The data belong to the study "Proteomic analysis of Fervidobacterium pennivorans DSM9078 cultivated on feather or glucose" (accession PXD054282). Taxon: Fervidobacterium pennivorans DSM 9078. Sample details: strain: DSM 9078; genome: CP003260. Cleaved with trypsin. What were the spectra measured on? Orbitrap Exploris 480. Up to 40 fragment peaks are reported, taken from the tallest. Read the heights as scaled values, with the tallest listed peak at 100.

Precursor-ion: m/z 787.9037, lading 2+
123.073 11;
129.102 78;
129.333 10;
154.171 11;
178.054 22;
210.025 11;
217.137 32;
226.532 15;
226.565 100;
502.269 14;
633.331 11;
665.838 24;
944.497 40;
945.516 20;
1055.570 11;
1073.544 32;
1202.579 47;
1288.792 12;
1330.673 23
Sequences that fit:
1) MLKEEGIENVWAR - 0.90
Modifications: none
Molecular formula: C69H111N19O21S
Monoisotopic mass: 1573.7923 Da
Backbone bonds with an ion: 4 of 12
Protein match: Serine-pyruvate aminotransferase/archaeal aspartate aminotransferase (Ferpe_0342, H9UAE0)
Location: 252-264
Neutral mass: 1573.793 Da
Stretches of unproven order: M1-L2, G6-R13
Fragment matches:
123.073 11 [?];
129.102 78 [?];
129.333 10 [?];
154.171 11 [?];
178.054 22 [?];
210.025 11 [?];
217.137 32 [a2];
226.532 15 [?];
226.565 100 [?];
502.269 14 [b4];
633.331 11 [?];
665.838 24 [y11 2+];
944.497 40 [y8];
945.516 20 [?];
1055.570 11 [?];
1073.544 32 [y9];
1202.579 47 [y10];
1288.792 12 [?];
1330.673 23 [y11]